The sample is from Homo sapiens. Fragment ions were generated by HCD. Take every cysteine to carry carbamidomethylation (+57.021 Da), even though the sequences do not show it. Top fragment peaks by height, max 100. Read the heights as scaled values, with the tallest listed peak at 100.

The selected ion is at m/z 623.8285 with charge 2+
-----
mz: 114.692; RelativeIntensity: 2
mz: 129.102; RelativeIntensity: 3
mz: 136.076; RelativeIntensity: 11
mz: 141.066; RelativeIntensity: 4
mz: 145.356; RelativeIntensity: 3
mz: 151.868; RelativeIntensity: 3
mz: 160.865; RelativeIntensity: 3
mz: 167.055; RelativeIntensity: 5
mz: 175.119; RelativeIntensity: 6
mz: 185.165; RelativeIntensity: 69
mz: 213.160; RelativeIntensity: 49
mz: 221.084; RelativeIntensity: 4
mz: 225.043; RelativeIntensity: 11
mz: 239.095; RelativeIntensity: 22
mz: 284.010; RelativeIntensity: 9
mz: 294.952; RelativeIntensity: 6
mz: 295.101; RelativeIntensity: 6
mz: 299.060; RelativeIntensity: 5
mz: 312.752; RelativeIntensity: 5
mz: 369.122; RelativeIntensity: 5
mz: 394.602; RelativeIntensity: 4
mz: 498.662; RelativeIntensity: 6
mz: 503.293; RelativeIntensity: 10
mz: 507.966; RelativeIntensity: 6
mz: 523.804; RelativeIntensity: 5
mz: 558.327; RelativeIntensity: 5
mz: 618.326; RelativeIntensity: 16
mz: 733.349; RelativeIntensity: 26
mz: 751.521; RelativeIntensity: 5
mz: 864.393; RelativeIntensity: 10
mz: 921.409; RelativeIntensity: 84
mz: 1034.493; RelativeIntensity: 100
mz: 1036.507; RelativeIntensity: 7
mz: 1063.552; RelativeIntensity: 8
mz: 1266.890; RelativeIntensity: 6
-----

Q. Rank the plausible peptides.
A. VILGMDDTQVR
Assignment confidence: 99%

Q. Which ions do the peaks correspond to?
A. 175.119 [y1+], 503.293 [y4+], 618.326 [y5+], 733.349 [y6+], 864.393 [y7+], 921.409 [y8+], 1034.493 [y9+], 213.160 [b2+], 185.165 [a2+]

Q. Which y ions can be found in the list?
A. y1, y4, y5, y6, y7, y8 and y9.

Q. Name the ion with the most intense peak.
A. Identity of m/z 1034.493: y9+ - the last 9 residues (LGMDDTQVR), charge 1+.

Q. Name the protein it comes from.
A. Serine/threonine-protein phosphatase 4 regulatory subunit 3A (PPP4R3A, Q6IN85), residues 368 to 378.

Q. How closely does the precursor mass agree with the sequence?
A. The mass error is +3.0 ppm, as the calculated m/z is 623.8266.